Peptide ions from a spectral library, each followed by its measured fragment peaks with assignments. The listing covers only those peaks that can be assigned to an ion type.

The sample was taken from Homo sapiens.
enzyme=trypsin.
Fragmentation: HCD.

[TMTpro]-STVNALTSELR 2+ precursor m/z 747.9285
158.092 18 y1-NH3
175.119 100 y1
271.175 16 y2-NH3
288.203 68 y2
305.215 34 whole tag
592.361 19 b3
706.409 30 b4
738.915 23 p-H2O++
777.442 50 b5
789.444 18 y7
903.487 19 y8
1002.556 15 y9
1103.603 26 y10
Assignment confidence: confident

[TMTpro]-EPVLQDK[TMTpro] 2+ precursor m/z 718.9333
169.133 10 int(PV-CO)
197.128 9 int(PV)
305.215 18 whole tag
310.212 5 int(PVL)
406.262 24 a1
434.257 100 b1
438.270 3 int(PVLQ)
451.320 41 y1
531.309 9 b2
553.296 7 int(PVLQD)
566.347 24 y2
602.383 13 a3
630.378 30 b3
677.379 6 y3-NH3
694.405 27 y3
715.467 5 a4
743.461 19 b4
807.489 30 y4
871.519 11 b5
906.559 4 y5
986.547 15 b6
1003.609 64 y6
Assignment confidence: confident

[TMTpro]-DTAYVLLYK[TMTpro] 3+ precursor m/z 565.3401
136.075 62 Y immonium
199.180 6 int(LL-CO)
227.175 2 int(LL)
305.216 7 whole tag
420.242 9 b1
451.321 47 y1
521.290 8 b2
574.316 2 b3-H2O
592.327 58 b3
614.384 57 y2
727.394 13 a4
727.469 17 y3
755.390 100 b4
826.462 6 a5
840.551 5 y4
854.458 54 b5
967.542 10 b6
Assignment confidence: confident